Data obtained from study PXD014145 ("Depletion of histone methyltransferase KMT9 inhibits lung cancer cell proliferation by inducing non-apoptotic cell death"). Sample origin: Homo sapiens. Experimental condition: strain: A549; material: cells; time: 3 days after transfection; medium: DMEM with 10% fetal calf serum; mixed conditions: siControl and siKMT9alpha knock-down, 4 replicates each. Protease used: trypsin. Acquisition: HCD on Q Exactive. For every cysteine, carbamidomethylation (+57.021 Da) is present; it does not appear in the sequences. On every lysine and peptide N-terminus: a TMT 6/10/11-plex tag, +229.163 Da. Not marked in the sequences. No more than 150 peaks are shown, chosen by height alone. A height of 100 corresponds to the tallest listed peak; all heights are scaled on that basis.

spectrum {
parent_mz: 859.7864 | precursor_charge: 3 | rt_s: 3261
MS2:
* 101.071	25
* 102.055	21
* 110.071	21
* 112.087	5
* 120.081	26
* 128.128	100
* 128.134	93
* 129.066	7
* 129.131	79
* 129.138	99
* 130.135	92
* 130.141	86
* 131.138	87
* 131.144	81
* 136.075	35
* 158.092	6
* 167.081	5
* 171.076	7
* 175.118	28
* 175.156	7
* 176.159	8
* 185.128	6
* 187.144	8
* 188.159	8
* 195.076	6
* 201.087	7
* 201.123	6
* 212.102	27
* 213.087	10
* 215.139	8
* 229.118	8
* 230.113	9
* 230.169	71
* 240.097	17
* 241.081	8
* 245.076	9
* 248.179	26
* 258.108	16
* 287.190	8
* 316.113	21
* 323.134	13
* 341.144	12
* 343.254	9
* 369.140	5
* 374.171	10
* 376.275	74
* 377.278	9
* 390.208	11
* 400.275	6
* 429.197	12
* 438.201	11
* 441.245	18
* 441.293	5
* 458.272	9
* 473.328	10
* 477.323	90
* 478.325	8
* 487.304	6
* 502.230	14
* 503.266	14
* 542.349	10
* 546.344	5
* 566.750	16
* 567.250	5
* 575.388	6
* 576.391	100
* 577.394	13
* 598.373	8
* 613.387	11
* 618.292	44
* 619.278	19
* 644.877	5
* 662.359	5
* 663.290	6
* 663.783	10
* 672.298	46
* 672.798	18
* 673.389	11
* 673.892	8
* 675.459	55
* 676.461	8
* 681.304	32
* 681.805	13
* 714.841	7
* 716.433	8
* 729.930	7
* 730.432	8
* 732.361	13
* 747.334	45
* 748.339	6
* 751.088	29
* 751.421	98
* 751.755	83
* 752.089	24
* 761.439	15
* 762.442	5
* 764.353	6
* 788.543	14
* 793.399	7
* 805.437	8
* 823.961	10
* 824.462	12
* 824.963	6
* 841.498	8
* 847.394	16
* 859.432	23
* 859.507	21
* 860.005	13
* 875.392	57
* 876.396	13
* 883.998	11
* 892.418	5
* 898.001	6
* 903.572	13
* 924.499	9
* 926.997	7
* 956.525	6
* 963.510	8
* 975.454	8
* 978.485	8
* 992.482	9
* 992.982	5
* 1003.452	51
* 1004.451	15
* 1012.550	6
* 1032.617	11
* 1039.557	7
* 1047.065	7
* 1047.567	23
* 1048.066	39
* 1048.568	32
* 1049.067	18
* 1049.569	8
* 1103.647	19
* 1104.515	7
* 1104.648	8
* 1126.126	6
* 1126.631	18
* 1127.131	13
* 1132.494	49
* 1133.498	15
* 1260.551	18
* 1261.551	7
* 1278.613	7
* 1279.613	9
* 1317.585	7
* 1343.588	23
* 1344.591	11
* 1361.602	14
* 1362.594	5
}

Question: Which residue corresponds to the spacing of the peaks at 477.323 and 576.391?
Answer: The interval measures 99.068 and matches valine (V), residue mass 99.068.

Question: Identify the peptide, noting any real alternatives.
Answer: SGEDEQQEQTIAEDLVVTK
How sure: probable
Alternative assignments: none found

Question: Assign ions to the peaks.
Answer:
101.071 → immonium Q
102.055 → immonium E
128.128 → reporter ion
128.134 → reporter ion
129.131 → reporter ion
129.138 → reporter ion
130.135 → reporter ion
130.141 → reporter ion
131.138 → reporter ion
131.144 → reporter ion
230.169 → tag ion
316.113 → internal AED
376.275 → y1+
377.278 → y1+ iso1
429.197 → internal IAED
477.323 → y2+
478.325 → y2+ iso1
503.266 → b3+
576.391 → y3+
577.394 → y3+ iso1
618.292 → b4+
675.459 → y4+
676.461 → y4+ iso1
747.334 → b5+
748.339 → b5+ iso1
788.543 → y5+
847.394 → a6+
875.392 → b6+
876.396 → b6+ iso1
903.572 → y6+
975.454 → a7+
1003.452 → b7+
1004.451 → b7+ iso1
1032.617 → y7+
1103.647 → y8+
1104.648 → y8+ iso1
1132.494 → b8+
1133.498 → b8+ iso1
1260.551 → b9+
1261.551 → b9+ iso1
1343.588 → b10-H2O+
1344.591 → b10-H2O+ iso1
1361.602 → b10+
1362.594 → b10+ iso1

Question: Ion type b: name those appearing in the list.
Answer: b3, b4, b5, b6, b7, b8, b9 and b10.